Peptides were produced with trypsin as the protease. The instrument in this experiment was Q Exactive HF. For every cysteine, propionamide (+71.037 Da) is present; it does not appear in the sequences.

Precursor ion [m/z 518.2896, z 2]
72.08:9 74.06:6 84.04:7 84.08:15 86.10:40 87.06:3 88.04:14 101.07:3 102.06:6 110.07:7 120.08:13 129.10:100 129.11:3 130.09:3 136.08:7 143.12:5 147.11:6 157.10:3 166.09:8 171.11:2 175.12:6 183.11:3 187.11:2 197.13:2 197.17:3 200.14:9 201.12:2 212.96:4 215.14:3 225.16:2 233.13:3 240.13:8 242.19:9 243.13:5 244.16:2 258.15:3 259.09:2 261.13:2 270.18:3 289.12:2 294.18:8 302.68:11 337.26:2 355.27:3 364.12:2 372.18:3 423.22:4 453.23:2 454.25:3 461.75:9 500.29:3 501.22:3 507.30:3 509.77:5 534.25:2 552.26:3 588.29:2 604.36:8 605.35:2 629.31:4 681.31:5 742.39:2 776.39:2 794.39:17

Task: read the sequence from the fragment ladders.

Precursor m/z 518.2896 at 2+ works out to 1034.565 Da neutral mass.

Stepping through the y ions from the C-terminus, beginning from water plus a proton (19.018):
y1 166.09: +147.07 = F
y2 294.18: +128.09 = K
y3 423.22: +129.04 = E
y4 552.26: +129.04 = E
y5 681.31: +129.05 = E
y6 794.39: +113.08 = L/I
What remains between the final y ion and the whole peptide (MH+)? 241.18 = a gap that fits K + L/I (order open)

b ladder, starting at 1.007 for a proton, read from the N-terminus:
b2 242.19: +241.18 = a gap that fits K + L/I (order open)
b3 355.27: +113.08 = L/I

Reading, N- to C-terminus: <gap 241.18>LEEEKF (unresolved stretches are given as masses). Read L as L or I.

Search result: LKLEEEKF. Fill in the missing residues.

LK accounts for the 241.18 gap (calc. 241.179).
Calculated mass 1034.565 Da; observed 1034.565 Da.

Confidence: high
Annotation: imm. E-H2O 84.04, imm. K-NH3 84.08, imm. L/I 86.10, imm. E 102.06, imm. F 120.08, y1 166.09, b2-NH3 225.16, b2 242.19, y2 294.18, b3-H2O 337.26, b3 355.27, y3 423.22, y7-NH3^2 453.23, y7^2 461.75, internal-LEEE 501.22, y4-H2O 534.25, y4 552.26, y5 681.31, y6 794.39